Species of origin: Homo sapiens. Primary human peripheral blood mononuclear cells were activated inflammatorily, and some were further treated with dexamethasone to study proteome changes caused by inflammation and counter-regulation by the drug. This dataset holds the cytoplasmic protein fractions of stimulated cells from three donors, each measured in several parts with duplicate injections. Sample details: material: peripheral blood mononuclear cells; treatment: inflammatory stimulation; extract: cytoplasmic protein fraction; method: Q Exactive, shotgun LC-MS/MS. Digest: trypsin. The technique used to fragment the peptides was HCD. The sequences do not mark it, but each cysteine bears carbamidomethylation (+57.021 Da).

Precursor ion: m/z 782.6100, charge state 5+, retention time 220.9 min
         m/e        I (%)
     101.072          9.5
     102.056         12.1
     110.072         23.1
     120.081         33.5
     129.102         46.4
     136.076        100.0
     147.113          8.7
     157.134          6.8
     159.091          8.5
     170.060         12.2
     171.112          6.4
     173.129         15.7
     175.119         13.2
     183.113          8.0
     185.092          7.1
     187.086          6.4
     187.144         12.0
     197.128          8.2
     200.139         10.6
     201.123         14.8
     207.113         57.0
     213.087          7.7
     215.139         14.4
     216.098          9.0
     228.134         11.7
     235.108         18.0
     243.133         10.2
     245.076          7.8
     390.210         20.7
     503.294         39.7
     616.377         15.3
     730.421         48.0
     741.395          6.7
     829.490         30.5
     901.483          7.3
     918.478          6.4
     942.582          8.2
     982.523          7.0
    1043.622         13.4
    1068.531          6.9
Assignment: AYTNFDAERDALN[Deamidated]IETAIKTKGVDEVTIVNILTNR
Match probability: 0.45
Runners-up: AYTN[Deamidated]FDAERDALNIETAIKTKGVDEVTIVNILTNR (0.40); none of these (0.15)
Precursor neutral mass: 3908.014 Da
Explained peaks under the best match:
102.056: imm. E
120.081: imm. F
136.076: imm. Y
173.129: internal VT-CO
175.119: y1
183.113: internal VT-H2O
187.144: internal TI-CO
197.128: internal TI-H2O
200.139: internal NI-CO
201.123: internal VT
207.113: a2
215.139: internal TI
216.098: internal TN
228.134: internal NI
235.108: b2
243.133: internal IE
245.076: internal DE
390.210: y3
503.294: y4
616.377: y5
730.421: y6
829.490: y7
942.582: y8
1043.622: y9